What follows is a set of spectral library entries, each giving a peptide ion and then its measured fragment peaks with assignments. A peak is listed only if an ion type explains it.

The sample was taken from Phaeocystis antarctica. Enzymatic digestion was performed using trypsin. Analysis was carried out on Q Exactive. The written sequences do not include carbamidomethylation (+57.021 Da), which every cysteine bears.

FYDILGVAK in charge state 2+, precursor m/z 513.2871
• 72.081 [0.15] imm. V
• 84.081 [0.15] imm. K-NH3
• 86.097 [1.00] imm. L/I
• 120.081 [0.87] imm. F
• 129.102 [0.32] y1-H2O
• 130.086 [0.09] y1-NH3
• 136.076 [0.47] imm. Y
• 147.113 [0.10] y1
• 157.097 [0.03] GV internal
• 199.180 [0.18] IL-CO internal
• 200.139 [0.03] y2-H2O
• 201.123 [0.05] y2-NH3
• 218.150 [0.07] y2
• 227.175 [0.10] IL internal
• 228.133 [0.01] GVA internal
• 229.117 [0.04] DI internal
• 279.098 [0.01] YD internal
• 283.143 [0.17] a2
• 284.196 [0.01] ILG internal
• 311.138 [0.01] b2
• 374.239 [0.08] y4
• 399.224 [0.06] DILG internal
• 426.166 [0.02] b3
• 487.322 [0.04] y5
• 600.408 [0.03] y6
• 715.435 [0.07] y7
• 878.492 [0.01] y8
How sure: 0.99

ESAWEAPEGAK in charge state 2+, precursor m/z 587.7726
• 84.045 [0.16] imm. E-H2O
• 84.081 [0.60] imm. K-NH3
• 101.071 [0.15] GA-CO internal
• 102.055 [0.24] a1
• 129.065 [0.07] GA internal
• 129.102 [0.78] y1-H2O
• 130.086 [0.16] y1-NH3
• 141.102 [0.09] AP-CO internal
• 147.113 [0.29] y1
• 159.077 [0.09] SA internal
• 159.091 [1.00] imm. W
• 169.097 [0.09] AP internal
• 187.071 [0.06] EG internal
• 189.086 [0.15] a2
• 199.071 [0.35] b2-H2O
• 217.082 [0.11] b2
• 227.103 [0.06] PE internal
• 230.129 [0.09] AW-CO internal
• 258.125 [0.17] AW internal
• 270.107 [0.18] b3-H2O
• 275.171 [0.25] y3
• 284.124 [0.12] PEG internal
• 288.118 [0.06] b3
• 316.128 [0.07] WE internal
• 355.161 [0.09] APEG internal
• 435.701 [0.12] y8-NH3++
• 456.188 [0.10] b4-H2O
• 501.266 [0.60] y5
• 572.303 [0.49] y6
• 683.335 [0.14] y7-H2O
• 701.345 [0.44] y7
• 887.423 [0.19] y8
How sure: 0.99

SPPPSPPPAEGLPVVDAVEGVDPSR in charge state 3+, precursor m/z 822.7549
• 157.097 [0.08] a2
• 169.096 [0.03] PA internal
• 169.133 [0.26] PV-CO internal
• 175.119 [0.17] y1
• 185.092 [0.08] b2
• 187.071 [0.03] EG internal
• 197.128 [0.27] PV internal
• 215.103 [0.03] VD internal
• 282.145 [0.06] b3
• 286.139 [0.07] VDA internal
• 296.197 [0.09] PVV internal
• 341.192 [0.05] y3-H2O
• 342.177 [0.06] y3-NH3
• 355.159 [0.02] PAEG internal
• 359.204 [1.00] y3
• 363.204 [0.03] PPPA internal
• 379.197 [0.06] b4
• 411.224 [0.36] PVVD internal
• 466.231 [0.07] b5
• 474.232 [0.10] y4
• 482.262 [0.06] PVVDA internal
• 492.244 [0.06] PPPAE internal
• 573.297 [0.05] y5
• 612.815 [0.03] y12-H2O++
• 630.320 [0.36] y6
• 660.338 [0.06] b7
• 741.347 [0.03] y7-H2O
• 759.363 [0.27] y7
• 828.425 [0.03] b9
• 858.434 [0.11] y8
• 929.461 [0.10] y9
• 943.481 [0.10] y19-H2O++
• 996.475 [0.05] b11-H2O
• 1014.487 [0.28] b11
• 1044.498 [0.17] y10
• 1109.565 [0.10] b12-H2O
• 1127.571 [0.39] b12
• 1143.567 [0.13] y11
• 1323.697 [0.06] b14
• 1339.682 [0.15] y13
How sure: 0.98

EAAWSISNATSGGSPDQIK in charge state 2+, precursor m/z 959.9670
• 159.091 [0.84] imm. W
• 201.087 [0.25] b2
• 272.123 [0.25] b3
• 341.143 [0.24] PDQ internal
• 454.228 [0.60] PDQI internal
• 545.235 [0.20] b5
• 600.335 [0.80] y5
• 687.367 [0.26] y6
• 801.409 [0.22] y8
• 888.448 [0.35] y9
• 989.485 [0.52] y10
• 1060.509 [0.26] y11
• 1261.597 [1.00] y13
• 1461.722 [0.33] y15
How sure: 0.90